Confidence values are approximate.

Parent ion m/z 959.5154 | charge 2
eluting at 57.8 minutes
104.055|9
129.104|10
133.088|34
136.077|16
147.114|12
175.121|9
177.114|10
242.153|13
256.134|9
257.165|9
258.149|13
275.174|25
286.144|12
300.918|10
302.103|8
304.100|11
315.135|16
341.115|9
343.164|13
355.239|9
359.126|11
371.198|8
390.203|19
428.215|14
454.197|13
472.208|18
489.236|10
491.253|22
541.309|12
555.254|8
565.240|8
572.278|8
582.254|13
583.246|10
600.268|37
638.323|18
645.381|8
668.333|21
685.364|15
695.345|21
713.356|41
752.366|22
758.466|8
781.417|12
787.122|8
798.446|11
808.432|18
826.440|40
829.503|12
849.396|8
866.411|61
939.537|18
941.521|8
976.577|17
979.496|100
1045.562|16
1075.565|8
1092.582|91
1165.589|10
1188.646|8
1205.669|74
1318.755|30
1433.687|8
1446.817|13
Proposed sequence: LGDGEQLLIINNFTDQK (confident)
Monoisotopic mass: 1916.9844 Da
Mass error: +16.6 ppm
Matched intensity: 73%
Order taken from the database: L1-D3
Annotation: y1-H2O = 129.104; y1 = 147.114; QL internal = 242.153; y2-H2O = 257.165; a3 = 258.149; y2 = 275.174; b3 = 286.144; DGE internal = 302.103; GEQ internal = 315.135; b4 = 343.164; QLL internal = 355.239; GDGE internal = 359.126; EQL internal = 371.198; y3 = 390.203; b5-H2O = 454.197; b5 = 472.208; y4 = 491.253; a6 = 572.278; b6-H2O = 582.254; b6-NH3 = 583.246; b6 = 600.268; y5 = 638.323; a7 = 685.364; b7-H2O = 695.345; b7 = 713.356; y6 = 752.366; a8 = 798.446; b8-H2O = 808.432; b8 = 826.440; y7 = 866.411; y8 = 979.496; y9-NH3 = 1075.565; y9 = 1092.582; y10-NH3 = 1188.646; y10 = 1205.669; y11 = 1318.755; y12 = 1446.817

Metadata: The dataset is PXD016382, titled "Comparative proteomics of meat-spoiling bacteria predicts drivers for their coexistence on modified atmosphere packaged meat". Sample details: material: bacterial cells; medium: meat simulation medium; time: exponential growth phase. Proteins were cut into peptides with trypsin. Data were collected with HCD fragmentation on Q Exactive HF-X.